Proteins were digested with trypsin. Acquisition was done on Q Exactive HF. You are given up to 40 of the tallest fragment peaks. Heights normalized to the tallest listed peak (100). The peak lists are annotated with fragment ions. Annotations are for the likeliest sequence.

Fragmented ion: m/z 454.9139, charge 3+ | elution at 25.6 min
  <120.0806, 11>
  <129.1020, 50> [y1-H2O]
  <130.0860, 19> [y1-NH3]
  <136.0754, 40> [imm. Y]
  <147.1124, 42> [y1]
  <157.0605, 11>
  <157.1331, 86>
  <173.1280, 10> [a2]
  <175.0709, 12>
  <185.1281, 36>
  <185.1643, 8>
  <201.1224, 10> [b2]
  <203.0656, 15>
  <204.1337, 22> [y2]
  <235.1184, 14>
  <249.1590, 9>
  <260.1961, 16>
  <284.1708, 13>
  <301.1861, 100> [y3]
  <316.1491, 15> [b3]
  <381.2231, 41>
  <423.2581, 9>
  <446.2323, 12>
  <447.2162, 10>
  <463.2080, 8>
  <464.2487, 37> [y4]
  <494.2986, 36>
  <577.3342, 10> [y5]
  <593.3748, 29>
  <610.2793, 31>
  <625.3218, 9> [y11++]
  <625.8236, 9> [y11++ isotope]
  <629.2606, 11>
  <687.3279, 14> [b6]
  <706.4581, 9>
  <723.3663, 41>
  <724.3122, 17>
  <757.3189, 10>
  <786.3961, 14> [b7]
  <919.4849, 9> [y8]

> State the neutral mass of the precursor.
Evaluating 3 × (m/z − 1.00728) gives 1361.720 Da.

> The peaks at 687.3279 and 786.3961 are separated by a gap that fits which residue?
Between the peaks lies a gap of 99.0682, matching valine (V), for which the residue mass is 99.0684.

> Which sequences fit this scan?
LSDKDQVIYPGK (confidence 99%)

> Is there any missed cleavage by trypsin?
No cut occurred after K4, so the count is 1.

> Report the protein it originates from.
Alanine--glyoxylate aminotransferase (LOC116301113, A0A6P8IH56, Actinia tenebrosa), residues 369 to 380.

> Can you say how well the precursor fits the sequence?
That is an error of +0.6 ppm, since the calculated m/z is 454.9136.

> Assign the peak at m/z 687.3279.
The peak at m/z 687.3279 belongs to b6, i.e. the first 6 residues (LSDKDQ), charge 1+.